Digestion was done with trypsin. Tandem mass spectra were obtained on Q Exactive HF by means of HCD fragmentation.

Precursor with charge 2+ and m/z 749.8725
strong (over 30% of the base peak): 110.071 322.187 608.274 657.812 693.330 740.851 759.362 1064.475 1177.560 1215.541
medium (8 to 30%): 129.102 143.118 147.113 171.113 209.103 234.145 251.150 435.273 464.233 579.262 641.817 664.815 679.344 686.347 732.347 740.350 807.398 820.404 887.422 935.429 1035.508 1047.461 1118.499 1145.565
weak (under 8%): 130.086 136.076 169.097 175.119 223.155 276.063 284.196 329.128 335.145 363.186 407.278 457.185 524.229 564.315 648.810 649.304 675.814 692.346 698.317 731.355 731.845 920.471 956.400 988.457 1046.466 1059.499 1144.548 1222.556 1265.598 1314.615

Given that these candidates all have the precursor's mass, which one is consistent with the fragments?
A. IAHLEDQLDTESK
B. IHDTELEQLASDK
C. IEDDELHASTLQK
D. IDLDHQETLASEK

Choice A, IAHLEDQLDTESK. The b and y ions that match come to 20 for A, 3 for B, 2 for C and 3 for D.

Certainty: 99%
Fragment annotation: 657.81 [y11^2] | 322.19 [b3] | 1177.56 [y10] | 1064.48 [y9] | 110.07 [imm H] | 693.33 [y12^2] | 234.15 [y2] | 464.23 [y4] | 935.43 [y8] | 129.10 [y1-18] | 147.11 [y1] | 435.27 [b4] | 579.26 [y5] | 251.15 [internal HL] | 807.40 [b7] | 1035.51 [b9] | 820.40 [y7] | 679.34 [b6] | 209.10 [internal AH] | 564.32 [b5] | 649.30 [y11-17^2] | 648.81 [y11-18^2] | 130.09 [y1-17] | 1265.60 [b11] | 1314.62 [y11] | 407.28 [a4] | 692.35 [y6] | 1046.47 [y9-18] | 223.16 [internal HL-28] | 524.23 [y9-17^2] | 363.19 [y3]